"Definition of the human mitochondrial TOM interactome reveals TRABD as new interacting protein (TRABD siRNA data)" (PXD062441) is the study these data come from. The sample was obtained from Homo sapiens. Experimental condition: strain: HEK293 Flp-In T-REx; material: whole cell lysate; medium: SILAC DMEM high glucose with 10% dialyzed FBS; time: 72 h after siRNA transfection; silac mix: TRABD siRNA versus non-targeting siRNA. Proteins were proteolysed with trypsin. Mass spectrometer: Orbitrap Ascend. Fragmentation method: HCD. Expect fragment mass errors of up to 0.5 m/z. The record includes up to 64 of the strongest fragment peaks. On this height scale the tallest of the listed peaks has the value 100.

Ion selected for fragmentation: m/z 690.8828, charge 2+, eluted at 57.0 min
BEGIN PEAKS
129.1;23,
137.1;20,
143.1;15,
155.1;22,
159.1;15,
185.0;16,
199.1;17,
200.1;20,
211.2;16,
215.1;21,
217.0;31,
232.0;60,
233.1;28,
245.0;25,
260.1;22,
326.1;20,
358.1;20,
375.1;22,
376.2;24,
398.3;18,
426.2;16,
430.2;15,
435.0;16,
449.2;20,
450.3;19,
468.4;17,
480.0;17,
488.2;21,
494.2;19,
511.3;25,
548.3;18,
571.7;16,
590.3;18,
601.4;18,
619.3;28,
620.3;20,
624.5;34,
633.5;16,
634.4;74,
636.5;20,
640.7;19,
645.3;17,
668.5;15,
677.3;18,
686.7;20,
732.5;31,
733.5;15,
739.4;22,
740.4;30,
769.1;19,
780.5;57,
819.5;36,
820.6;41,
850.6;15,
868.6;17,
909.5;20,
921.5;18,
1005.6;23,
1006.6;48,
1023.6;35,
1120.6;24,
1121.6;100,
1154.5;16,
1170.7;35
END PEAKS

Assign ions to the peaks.
634.4 = y11++; 780.5 = y7+; 1023.6 = y9+; 1170.7 = y10+; 624.5 = y5+; 740.4 = b7-NH3+; 511.3 = y4+; 1005.6 = y9-H2O+; 155.1 = y1+; 739.4 = b7-H2O+; 909.5 = y8+; 137.1 = y1-H2O+; 358.1 = b3+; 494.2 = y4-NH3+; 601.4 = b5+; 398.3 = y3+; 211.2 = b2+

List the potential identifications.
LPFNEGVILNEK(+8.01), 99%